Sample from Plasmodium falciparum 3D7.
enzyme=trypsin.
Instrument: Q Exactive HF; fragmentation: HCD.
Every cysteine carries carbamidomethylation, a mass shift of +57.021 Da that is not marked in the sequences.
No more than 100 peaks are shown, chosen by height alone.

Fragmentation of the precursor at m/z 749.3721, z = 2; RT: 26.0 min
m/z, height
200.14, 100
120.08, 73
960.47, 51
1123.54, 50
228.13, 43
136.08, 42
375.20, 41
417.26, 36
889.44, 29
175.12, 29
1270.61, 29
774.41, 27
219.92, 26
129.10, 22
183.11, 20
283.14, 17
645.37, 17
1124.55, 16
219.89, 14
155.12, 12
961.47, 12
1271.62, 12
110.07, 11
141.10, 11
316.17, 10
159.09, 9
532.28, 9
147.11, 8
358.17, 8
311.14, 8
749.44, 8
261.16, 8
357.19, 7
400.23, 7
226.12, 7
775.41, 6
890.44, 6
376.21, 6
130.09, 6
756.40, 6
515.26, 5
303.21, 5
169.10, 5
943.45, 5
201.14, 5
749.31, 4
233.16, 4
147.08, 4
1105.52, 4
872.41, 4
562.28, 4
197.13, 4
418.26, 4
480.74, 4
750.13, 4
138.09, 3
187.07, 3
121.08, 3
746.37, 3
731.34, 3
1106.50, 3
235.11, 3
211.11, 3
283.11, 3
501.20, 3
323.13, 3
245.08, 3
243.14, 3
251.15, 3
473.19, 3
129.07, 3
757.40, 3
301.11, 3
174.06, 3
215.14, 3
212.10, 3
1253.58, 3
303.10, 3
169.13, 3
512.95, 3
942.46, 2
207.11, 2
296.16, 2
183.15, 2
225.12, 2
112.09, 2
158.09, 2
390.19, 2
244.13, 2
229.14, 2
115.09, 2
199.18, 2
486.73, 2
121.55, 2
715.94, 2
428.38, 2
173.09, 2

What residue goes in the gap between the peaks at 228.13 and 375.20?
Observed difference: 147.07. Matching residue: phenylalanine (F). Residue mass: 147.07.

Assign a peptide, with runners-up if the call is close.
NLFYADELDNKR
Posterior probability: 99%
Alternatives: none close

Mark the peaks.
175.12 = y(1) +R, 303.21 = y(2) +K, 417.26 = y(3) +N, 532.28 = y(4) +D, 645.37 = y(5) +L, 774.41 = y(6) +E, 889.44 = y(7) +D, 960.47 = y(8) +A, 480.74 = y(8)^2+, 1123.54 = y(9) +Y, 562.28 = y(9)^2+, 1270.61 = y(10) +F, 228.13 = b(2) +NL, 375.20 = b(3) +F, 158.09 = y(1)-NH3, 400.23 = y(3)-NH3, 515.26 = y(4)-NH3, 756.40 = y(6)-H2O, 872.41 = y(7)-NH3, 942.46 = y(8)-H2O, 943.45 = y(8)-NH3, 1105.52 = y(9)-H2O, 1253.58 = y(10)-NH3, 211.11 = b(2)-NH3, 357.19 = b(3)-H2O, 358.17 = b(3)-NH3, 200.14 = a(2), 187.07 = int. AD, 207.11 = int. YA-CO, 235.11 = int. YA, 243.14 = int. NK, 245.08 = int. DE, 283.14 = int. FY-CO, 311.14 = int. FY, 473.19 = int. DELD, 112.09 = imm. R-NH3, 120.08 = imm. F, 136.08 = imm. Y, 121.08 = imm. F isotope, 201.14 = a(2) isotope, 229.14 = b(2) isotope, 376.21 = b(3) isotope, 418.26 = y(3) isotope, 757.40 = y(6)-H2O isotope, 775.41 = y(6) isotope, 890.44 = y(7) isotope, 961.47 = y(8) isotope, 1124.55 = y(9) isotope, 1271.62 = y(10) isotope

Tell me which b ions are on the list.
b2 and b3.

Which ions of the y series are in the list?
y1, y2, y3, y4, y5, y6, y7, y8, y9 and y10.

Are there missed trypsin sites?
Yes, 1: after K11.

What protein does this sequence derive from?
Ubiquitin carboxyl-terminal hydrolase 2, putative (PF3D7_0516700, Q8I3U1), residues 190 to 201.